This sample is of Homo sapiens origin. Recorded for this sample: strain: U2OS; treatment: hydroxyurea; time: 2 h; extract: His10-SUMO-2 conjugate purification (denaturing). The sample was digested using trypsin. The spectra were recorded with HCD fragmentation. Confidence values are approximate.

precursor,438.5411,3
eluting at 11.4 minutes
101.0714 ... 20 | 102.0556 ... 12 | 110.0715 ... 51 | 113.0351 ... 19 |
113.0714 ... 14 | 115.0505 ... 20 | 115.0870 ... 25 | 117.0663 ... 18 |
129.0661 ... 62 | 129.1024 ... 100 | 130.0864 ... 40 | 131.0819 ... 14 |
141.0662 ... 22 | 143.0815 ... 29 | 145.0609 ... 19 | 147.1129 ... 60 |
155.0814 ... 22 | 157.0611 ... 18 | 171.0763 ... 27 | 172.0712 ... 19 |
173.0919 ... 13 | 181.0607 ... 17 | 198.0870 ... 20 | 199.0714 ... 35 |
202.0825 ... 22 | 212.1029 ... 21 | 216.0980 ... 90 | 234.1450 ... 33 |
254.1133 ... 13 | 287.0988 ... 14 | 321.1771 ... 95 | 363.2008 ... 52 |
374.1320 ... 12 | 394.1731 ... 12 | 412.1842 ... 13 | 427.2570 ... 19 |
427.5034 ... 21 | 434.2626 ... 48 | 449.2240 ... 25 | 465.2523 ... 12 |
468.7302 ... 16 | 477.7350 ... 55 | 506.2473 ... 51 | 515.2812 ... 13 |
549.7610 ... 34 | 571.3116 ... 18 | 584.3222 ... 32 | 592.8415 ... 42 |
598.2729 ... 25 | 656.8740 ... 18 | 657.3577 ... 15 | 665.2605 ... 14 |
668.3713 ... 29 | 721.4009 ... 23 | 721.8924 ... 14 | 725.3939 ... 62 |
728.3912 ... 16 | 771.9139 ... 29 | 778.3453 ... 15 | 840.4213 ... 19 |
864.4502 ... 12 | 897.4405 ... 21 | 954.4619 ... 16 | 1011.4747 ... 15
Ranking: {"TNSGGGDGPHISSK": 0.99}
Formula: C52H84N18O22
Theoretical neutral mass: 1312.6008 Da
Matched intensity: 63%
Protein: RNA-binding protein 33 (RBM33, Q96EV2)
Protein positions: 971-984
Organism: Homo sapiens
Observed mass: 1312.601 Da
Ions assigned: immonium H 110.0715 | internal GG 115.0505 | internal SG-CO 117.0663 | y1-H2O 129.1024 | y1-NH3 130.0864 | internal SG 145.0609 | y1 147.1129 | internal GP 155.0814 | internal GGG 172.0712 | b2-H2O 198.0870 | b2-NH3 199.0714 | internal NS 202.0825 | b2 216.0980 | y2 234.1450 | internal GGGD 287.0988 | y3 321.1771 | y7^2 363.2008 | y4 434.2626 | y9^2 449.2240 | y10-H2O^2 468.7302 | y10^2 477.7350 | y11^2 506.2473 | y12^2 549.7610 | y13-NH3^2 598.2729 | y6 668.3713 | y7 725.3939 | y8 840.4213 | y9 897.4405 | y10 954.4619 | y11 1011.4747